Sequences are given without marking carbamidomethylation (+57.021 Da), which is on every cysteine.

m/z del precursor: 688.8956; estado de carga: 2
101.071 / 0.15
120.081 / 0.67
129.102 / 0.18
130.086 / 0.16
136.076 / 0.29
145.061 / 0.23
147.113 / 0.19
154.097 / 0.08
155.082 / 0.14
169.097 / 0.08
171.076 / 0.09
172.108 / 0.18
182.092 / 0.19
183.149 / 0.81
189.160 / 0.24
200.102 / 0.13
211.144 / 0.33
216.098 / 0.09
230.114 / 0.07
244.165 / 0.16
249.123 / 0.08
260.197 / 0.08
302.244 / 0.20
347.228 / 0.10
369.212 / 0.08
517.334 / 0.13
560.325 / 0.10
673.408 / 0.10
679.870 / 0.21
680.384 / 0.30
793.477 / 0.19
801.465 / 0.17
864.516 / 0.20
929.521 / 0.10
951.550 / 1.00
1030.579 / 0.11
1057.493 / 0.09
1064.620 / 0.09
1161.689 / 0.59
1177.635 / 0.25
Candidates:
1. SGAPISALYGLSLK 0.99
Modifications: none | Chemical formula: C63H105N15O19 | Share of listed intensity explained: 58% | Backbone bonds with an ion: 9 of 13 | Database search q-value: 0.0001 | Source protein: Dynactin subunit 4 (dctn4, Q561T8) | Residues: 200-213 | Neutral mass: 1375.777 Da
Ion assignments:
101.071 / 0.15 <unassigned>
120.081 / 0.67 <unassigned>
129.102 / 0.18 <y1-18>
130.086 / 0.16 <y1-17>
136.076 / 0.29 <immonium Y>
145.061 / 0.23 <b2>
147.113 / 0.19 <y1>
154.097 / 0.08 <unassigned>
155.082 / 0.14 <unassigned>
169.097 / 0.08 <int. AP>
171.076 / 0.09 <unassigned>
172.108 / 0.18 <unassigned>
182.092 / 0.19 <unassigned>
183.149 / 0.81 <int. PI-28>
189.160 / 0.24 <unassigned>
200.102 / 0.13 <unassigned>
211.144 / 0.33 <int. PI>
216.098 / 0.09 <b3>
230.114 / 0.07 <unassigned>
244.165 / 0.16 <unassigned>
249.123 / 0.08 <unassigned>
260.197 / 0.08 <y2>
302.244 / 0.20 <unassigned>
347.228 / 0.10 <y3>
369.212 / 0.08 <int. APIS>
517.334 / 0.13 <y5>
560.325 / 0.10 <unassigned>
673.408 / 0.10 <unassigned>
679.870 / 0.21 <unassigned>
680.384 / 0.30 <p-17^2>
793.477 / 0.19 <y7>
801.465 / 0.17 <unassigned>
864.516 / 0.20 <y8>
929.521 / 0.10 <unassigned>
951.550 / 1.00 <y9>
1030.579 / 0.11 <unassigned>
1057.493 / 0.09 <unassigned>
1064.620 / 0.09 <unassigned>
1161.689 / 0.59 <y11>
1177.635 / 0.25 <unassigned>

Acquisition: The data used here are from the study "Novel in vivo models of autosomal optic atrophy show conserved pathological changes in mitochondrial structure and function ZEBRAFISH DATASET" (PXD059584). Sample source (organism): Danio rerio. Conditions of this sample: material: larval heads. Protein cleavage by trypsin. Acquired on Q Exactive. Fragments with a clear isotope pattern were recalculated as singly charged ions.